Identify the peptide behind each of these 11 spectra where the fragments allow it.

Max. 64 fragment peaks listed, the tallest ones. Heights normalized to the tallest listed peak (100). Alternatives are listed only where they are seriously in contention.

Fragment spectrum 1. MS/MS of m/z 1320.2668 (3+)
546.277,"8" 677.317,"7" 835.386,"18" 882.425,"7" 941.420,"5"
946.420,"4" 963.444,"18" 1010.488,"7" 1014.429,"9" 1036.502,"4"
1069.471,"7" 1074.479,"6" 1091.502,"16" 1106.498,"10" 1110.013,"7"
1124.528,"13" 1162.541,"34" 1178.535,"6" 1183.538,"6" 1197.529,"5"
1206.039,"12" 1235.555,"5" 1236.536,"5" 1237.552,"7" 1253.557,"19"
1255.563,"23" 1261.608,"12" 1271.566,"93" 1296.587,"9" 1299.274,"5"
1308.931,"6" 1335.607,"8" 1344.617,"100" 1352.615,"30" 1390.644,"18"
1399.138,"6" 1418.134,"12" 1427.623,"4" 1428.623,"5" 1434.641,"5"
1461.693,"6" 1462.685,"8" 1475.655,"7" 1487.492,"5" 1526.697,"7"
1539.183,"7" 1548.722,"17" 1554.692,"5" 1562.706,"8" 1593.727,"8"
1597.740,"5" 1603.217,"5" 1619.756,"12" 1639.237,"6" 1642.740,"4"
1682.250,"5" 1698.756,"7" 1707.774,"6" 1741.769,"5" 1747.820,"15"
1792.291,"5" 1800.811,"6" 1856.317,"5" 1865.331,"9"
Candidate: VSAPPGSSAQQNM[Oxidation]PPQM[Dioxidation]MGGPIQASAEVAQQGTMWQGR, 90%
Error: -2.0 ppm
Organism: Mus musculus
Peak assignments: 546.28 -> y4 | 677.32 -> y5 | 835.39 -> y7 | 882.43 -> b10 | 946.42 -> y8-NH3 | 963.44 -> y8 | 1010.49 -> b11 | 1036.50 -> y20++ | 1074.48 -> y9-NH3 | 1091.50 -> y9 | 1124.53 -> b12 | 1162.54 -> y10 | 1183.54 -> y22++ | 1253.56 -> b13-H2O | 1261.61 -> y11 | 1271.57 -> b13 | 1335.61 -> y25-H2O++ | 1344.62 -> y25++ | 1390.64 -> y12 | 1418.13 -> y26++ | 1461.69 -> y13 | 1462.69 -> y13 13C | 1539.18 -> y28++ | 1548.72 -> y14 | 1593.73 -> b16 | 1603.22 -> y29++ | 1619.76 -> y15 | 1682.25 -> y31++ | 1747.82 -> y16

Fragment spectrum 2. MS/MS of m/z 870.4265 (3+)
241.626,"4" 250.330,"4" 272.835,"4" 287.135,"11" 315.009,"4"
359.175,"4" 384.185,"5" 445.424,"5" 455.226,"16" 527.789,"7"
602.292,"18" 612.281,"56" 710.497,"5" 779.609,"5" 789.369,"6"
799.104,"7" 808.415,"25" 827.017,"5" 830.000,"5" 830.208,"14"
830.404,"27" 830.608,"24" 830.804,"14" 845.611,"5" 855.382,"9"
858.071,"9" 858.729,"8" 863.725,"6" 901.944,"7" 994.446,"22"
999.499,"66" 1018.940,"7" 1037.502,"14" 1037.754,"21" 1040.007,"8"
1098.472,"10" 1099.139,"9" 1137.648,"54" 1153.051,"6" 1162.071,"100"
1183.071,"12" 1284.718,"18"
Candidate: MIPAVAANIHPTGSGPTPPGMPPMPGN, 60%
Peak assignments: 287.14 -> y3 | 612.28 -> y6 | 808.42 -> b17++ | 994.45 -> y10 | 999.50 -> b21++ | 1162.07 -> b24++ | 1183.07 -> y25++

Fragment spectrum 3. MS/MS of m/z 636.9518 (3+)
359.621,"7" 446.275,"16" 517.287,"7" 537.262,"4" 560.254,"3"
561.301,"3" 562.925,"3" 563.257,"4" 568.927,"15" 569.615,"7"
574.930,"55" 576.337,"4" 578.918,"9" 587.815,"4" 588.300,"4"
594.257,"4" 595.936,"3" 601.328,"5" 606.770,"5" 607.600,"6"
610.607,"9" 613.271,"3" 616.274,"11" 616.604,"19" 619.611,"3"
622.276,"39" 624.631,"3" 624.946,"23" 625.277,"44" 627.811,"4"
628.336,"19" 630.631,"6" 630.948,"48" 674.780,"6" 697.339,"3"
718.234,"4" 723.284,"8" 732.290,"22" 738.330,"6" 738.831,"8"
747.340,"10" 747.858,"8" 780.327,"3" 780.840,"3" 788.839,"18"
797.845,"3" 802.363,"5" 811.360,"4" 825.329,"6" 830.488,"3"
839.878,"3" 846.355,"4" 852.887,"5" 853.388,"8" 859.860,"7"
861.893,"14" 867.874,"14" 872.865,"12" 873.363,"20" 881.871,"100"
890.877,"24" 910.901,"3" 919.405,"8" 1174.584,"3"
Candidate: no confident match

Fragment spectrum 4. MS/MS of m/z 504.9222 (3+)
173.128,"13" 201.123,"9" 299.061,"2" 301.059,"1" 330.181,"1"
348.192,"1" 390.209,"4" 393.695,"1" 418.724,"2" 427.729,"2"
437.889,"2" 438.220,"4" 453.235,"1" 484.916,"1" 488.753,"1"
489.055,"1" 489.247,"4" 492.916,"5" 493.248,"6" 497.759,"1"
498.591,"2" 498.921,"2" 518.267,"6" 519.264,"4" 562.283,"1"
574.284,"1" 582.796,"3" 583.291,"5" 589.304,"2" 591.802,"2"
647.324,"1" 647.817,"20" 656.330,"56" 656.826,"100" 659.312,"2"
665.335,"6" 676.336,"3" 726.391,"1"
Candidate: SIFQHIQ[Ammonia-loss]SAQSQR, 70%
Peak assignments: 173.13 -> a2 | 201.12 -> b2 | 330.18 -> b3-H2O | 348.19 -> b3 | 390.21 -> y3 | 438.22 -> y11+++ | 489.25 -> b9-H2O++ | 498.92 -> parent-H2O+++ | 518.27 -> y4 | 519.26 -> y9++ | 562.28 -> b10++ | 574.28 -> y10-H2O++ | 583.29 -> y10++ | 589.30 -> y5 | 647.82 -> y11-H2O++ | 656.83 -> y11++ | 659.31 -> y6-NH3 | 676.34 -> y6 | 726.39 -> b6

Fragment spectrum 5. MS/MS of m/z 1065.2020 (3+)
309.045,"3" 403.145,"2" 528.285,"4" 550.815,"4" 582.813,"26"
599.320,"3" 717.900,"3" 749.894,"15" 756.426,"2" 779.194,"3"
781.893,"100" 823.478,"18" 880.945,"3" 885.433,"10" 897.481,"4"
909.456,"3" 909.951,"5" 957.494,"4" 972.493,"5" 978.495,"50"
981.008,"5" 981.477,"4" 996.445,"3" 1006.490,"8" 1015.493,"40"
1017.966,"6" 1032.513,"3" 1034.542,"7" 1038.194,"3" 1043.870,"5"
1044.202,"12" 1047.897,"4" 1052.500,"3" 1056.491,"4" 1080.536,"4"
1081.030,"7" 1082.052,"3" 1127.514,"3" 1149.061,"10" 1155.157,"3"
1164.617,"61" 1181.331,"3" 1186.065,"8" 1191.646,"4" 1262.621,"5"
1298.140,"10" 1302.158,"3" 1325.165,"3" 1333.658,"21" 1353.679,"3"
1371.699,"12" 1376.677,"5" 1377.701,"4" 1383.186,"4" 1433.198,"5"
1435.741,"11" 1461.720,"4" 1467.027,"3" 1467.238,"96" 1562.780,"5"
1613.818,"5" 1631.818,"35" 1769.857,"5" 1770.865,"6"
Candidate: M[Oxidation]IPAVAANIHPTGSGPTPPGMPPM[Dioxidation]PGNILGPR, 25% / M[Oxidation]IPAVAANIHPTGSGPTPPGM[Dioxidation]PPMPGNILGPR, 15%
These differ only in where the modification sits.
Peak assignments for the leading candidate: 528.29 -> b5 | 599.32 -> b6 | 781.89 -> y15++ | 823.48 -> y8 | 880.95 -> y17++ | 897.48 -> b9 | 909.46 -> y18++ | 909.95 -> y18++ 13C | 978.50 -> y30+++ | 981.48 -> y20++ | 1034.54 -> b10 | 1043.87 -> parent-CH4SO+++ | 1044.20 -> parent-CH4SO+++ 13C | 1080.54 -> y22++ | 1081.03 -> y22++ 13C | 1149.06 -> y23++ | 1186.07 -> b24++ | 1262.62 -> y25++ | 1298.14 -> y26++ | 1333.66 -> y27++ | 1383.19 -> y28++ | 1433.20 -> b29++ | 1461.72 -> b30++ | 1467.24 -> y30++ | 1562.78 -> y15 | 1613.82 -> b17-H2O | 1631.82 -> b17

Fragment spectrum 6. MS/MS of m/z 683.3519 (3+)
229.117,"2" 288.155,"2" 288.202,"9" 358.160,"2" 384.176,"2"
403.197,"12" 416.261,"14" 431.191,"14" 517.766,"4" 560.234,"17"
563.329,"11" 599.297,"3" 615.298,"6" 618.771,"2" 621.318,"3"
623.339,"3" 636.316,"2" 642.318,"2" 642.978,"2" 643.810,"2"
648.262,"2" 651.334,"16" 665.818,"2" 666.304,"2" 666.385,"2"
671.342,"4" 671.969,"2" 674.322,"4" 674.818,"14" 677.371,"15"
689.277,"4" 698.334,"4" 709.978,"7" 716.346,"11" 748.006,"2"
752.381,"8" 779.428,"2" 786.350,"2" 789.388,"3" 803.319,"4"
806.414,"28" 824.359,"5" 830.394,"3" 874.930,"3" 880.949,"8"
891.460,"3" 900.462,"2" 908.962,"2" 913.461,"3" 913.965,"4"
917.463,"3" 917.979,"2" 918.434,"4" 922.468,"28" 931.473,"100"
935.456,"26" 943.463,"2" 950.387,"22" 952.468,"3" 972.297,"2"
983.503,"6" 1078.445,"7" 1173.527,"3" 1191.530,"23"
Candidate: TFTVTEKPEVIDASELTPA, 45%
Peak assignments: 288.16 -> y3 | 599.30 -> y6-H2O | 623.34 -> b11++ | 880.95 -> b16++ | 891.46 -> y17-H2O++ | 900.46 -> y17++ | 922.47 -> b17-H2O++ | 931.47 -> b17++

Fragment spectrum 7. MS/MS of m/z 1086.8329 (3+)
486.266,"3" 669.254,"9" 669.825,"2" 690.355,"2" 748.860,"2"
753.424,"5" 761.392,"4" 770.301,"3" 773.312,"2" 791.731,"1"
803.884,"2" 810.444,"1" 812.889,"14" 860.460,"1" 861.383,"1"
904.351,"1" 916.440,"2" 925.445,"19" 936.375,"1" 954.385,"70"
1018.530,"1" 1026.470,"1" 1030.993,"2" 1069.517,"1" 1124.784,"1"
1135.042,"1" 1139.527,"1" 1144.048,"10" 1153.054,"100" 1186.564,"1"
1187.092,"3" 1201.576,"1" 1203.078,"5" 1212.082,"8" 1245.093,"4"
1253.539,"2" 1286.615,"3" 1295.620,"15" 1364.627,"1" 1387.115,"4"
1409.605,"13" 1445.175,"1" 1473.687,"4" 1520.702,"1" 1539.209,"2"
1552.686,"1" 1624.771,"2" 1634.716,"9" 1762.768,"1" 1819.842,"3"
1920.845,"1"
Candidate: VRTEPGIGPEGNMGTGAPQPNLMPSTPDSGMY, 90%
Error: -0.7 ppm
Organism: Mus musculus
Peptide ends: one end was not made by the enzyme
Peak assignments: 486.27 -> b4 | 669.25 -> y6 | 669.83 -> b13++ | 748.86 -> b15++ | 753.42 -> b7 | 770.30 -> y7 | 803.88 -> b17-H2O++ | 810.44 -> b8 | 812.89 -> b17++ | 916.44 -> b19-H2O++ | 925.45 -> b19++ | 936.38 -> y9-H2O | 954.39 -> y9 | 1018.53 -> b10-H2O | 1030.99 -> b21++ | 1144.05 -> b23-H2O++ | 1153.05 -> b23++ | 1201.58 -> b24++ | 1245.09 -> b25++ | 1286.62 -> b26-H2O++ | 1295.62 -> b26++ | 1409.61 -> y13 | 1445.18 -> b29++ | 1473.69 -> b30++ | 1539.21 -> b31++ | 1624.77 -> b17 | 1634.72 -> y15 | 1762.77 -> y17 | 1920.85 -> y19

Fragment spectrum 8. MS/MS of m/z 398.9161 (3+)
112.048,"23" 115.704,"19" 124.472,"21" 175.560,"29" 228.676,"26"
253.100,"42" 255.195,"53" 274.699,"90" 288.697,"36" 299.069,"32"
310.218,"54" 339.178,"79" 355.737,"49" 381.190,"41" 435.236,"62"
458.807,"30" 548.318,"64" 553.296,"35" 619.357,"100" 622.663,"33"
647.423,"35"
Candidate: VLHLLALRPY, 85%
Error: -1.7 ppm
Organism: Mus musculus
Peptide ends: one end was not made by the enzyme
Peak assignments: 288.70 -> b5++ | 435.24 -> y3 | 458.81 -> b8++ | 548.32 -> y4 | 619.36 -> y5 | 647.42 -> b6

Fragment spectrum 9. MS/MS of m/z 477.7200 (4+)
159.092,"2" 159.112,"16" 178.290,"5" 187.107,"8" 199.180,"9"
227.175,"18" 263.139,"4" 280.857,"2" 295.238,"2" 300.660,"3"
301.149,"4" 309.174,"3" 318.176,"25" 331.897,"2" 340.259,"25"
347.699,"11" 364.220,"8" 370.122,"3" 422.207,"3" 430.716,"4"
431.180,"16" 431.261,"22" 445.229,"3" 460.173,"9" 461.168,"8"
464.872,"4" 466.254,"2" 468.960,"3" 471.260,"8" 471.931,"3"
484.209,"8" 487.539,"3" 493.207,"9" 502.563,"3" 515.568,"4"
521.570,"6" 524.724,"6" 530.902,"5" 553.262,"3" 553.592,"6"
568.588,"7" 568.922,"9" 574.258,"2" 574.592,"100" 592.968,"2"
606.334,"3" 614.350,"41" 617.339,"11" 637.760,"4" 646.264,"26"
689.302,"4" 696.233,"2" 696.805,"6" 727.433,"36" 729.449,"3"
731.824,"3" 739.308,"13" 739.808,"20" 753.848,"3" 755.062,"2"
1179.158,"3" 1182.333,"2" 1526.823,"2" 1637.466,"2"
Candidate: unknown

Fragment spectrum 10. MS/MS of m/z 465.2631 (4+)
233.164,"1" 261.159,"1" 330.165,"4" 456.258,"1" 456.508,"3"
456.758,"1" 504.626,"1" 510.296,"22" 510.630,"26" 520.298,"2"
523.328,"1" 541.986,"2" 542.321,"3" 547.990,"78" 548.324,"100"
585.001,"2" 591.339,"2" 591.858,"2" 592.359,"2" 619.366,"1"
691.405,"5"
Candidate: SELFAQHIVTIVHHVK, 90%
Error: -1.5 ppm
Organism: Mus musculus
Peptide ends: one end was not made by the enzyme
Peak assignments: 233.16 -> internal LF-CO | 261.16 -> internal LF | 330.17 -> b3 | 510.30 -> y13+++ | 510.63 -> y13+++ 13C | 520.30 -> y4 | 523.33 -> y9++ | 547.99 -> y14+++ | 548.32 -> y14+++ 13C | 591.86 -> y10++ | 592.36 -> y10++ 13C | 619.37 -> y5 | 691.41 -> y12++

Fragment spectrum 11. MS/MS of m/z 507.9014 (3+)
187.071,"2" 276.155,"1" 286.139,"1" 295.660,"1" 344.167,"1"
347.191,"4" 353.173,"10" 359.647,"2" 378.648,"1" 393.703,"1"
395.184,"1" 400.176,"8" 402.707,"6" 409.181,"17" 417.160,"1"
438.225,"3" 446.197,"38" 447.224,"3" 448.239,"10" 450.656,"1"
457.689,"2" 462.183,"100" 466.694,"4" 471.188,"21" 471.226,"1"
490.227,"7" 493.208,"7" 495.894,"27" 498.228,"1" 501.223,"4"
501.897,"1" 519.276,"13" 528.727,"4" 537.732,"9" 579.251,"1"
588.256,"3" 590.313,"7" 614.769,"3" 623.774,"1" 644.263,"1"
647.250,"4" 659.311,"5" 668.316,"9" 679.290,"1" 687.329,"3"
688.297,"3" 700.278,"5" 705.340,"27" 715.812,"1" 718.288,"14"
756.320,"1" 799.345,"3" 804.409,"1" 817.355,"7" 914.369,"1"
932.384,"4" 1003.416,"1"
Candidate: GETT[Formyl]TEAVDAATAEK, 45% / GET[Formyl]TTEAVDAATAEK, 35%
These differ only in where the modification sits.
Organism: Streptococcus sp.
Peak assignments for the leading candidate: 187.07 -> b2 | 276.16 -> y2 | 286.14 -> internal AVD | 295.66 -> y6++ | 344.17 -> y7-H2O++ | 347.19 -> y3 | 353.17 -> y7++ | 393.70 -> y8-H2O++ | 402.71 -> y8++ | 417.16 -> b4 | 438.23 -> y9++ | 448.24 -> y4 | 501.90 -> parent-H2O+++ | 519.28 -> y5 | 590.31 -> y6 | 647.25 -> b6 | 659.31 -> y13-H2O++ | 668.32 -> y13++ | 687.33 -> y7-H2O | 700.28 -> b7-H2O | 705.34 -> y7 | 718.29 -> b7 | 799.35 -> b8-H2O | 804.41 -> y8 | 817.36 -> b8 | 914.37 -> b9-H2O | 932.38 -> b9 | 1003.42 -> b10

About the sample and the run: The specimen is from Mus musculus. Nuclear extract anti-ARID1A IP on Protein G Dynabeads, on-bead DSSO cross-linking, Tris quench, LysC/trypsin digestion, high-pH reversed-phase fractionation (8 fractions), nanoLC C18 Orbitrap Lumos, CID-MS2/MS3 targeted on DSSO mass difference. The sample: strain: mouse embryonic stem cells; material: nuclear extract; treatment: DSSO cross-linking; extract: anti-ARID1A immunoprecipitation, high-pH reversed-phase fractionated. The digesting enzyme was trypsin. Setup: Orbitrap Fusion Lumos, CID.